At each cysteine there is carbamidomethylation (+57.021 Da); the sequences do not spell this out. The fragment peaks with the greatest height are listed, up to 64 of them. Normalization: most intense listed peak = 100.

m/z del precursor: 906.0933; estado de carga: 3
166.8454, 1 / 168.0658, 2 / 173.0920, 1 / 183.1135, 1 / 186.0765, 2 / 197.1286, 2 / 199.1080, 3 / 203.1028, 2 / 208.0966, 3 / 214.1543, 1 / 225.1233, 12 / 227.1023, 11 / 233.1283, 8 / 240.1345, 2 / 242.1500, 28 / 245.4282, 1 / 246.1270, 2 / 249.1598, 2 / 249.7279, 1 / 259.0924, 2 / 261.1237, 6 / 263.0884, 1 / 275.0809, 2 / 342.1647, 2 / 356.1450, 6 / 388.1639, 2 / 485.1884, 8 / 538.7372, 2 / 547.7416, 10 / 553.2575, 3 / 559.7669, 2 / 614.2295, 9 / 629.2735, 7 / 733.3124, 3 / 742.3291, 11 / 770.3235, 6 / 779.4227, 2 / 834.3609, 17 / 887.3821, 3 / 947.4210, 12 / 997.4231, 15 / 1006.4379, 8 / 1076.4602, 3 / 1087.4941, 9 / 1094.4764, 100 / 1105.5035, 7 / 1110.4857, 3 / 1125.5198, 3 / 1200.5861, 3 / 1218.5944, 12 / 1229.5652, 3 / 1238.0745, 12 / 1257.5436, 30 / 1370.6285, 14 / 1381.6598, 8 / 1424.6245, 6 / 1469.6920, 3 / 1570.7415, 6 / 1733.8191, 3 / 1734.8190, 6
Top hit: LQPEEEEKYTVIYPYTARDQDE
Estimated probability: 99%
PTMs: none | Chemical formula: C120H178N28O44 | Theoretical neutral mass: 2715.2552 Da | Precursor error: +1.1 ppm | Intensity explained: 76% | Cleavages seen: 11 of 21 | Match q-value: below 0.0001 | Protein match: SH3 and PX domain-containing protein 2B (Sh3pxd2b, A2AAY5) | Protein positions: 218-239 | Species: Mus musculus | Residues whose order the peaks leave open: L1-Q2, P3-K8, A17-Q20, D21-E22
Ions assigned: y9 at 1094.48, y10 at 1257.54, b2 at 242.15, y7 at 834.36, y8 at 997.42, y11 at 1370.63, b20-H2O^2 at 1218.59, y20^2 at 1238.07, b2-NH3 at 225.12, int(PEEEEK) at 742.33, int(PE) at 227.10, y9^2 at 547.74, int(PEEEE) at 614.23, int(YP-CO) at 233.13, int(PEEE) at 485.19, y10^2 at 629.27, int(PEE) at 356.15, int(YP) at 261.12, y13 at 1570.74, y6 at 733.31, int(PE-CO) at 199.11, y14 at 1733.82, y12 at 1469.69, b10-H2O at 1229.57, y9-H2O at 1076.46, y9-H2O^2 at 538.74, int(EE) at 259.09, y2 at 263.09, a2 at 214.15, int(TA) at 173.09

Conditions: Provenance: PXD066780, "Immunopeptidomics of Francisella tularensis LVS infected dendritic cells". Proteolytic digestion was not part of the sample preparation. Run on Q Exactive.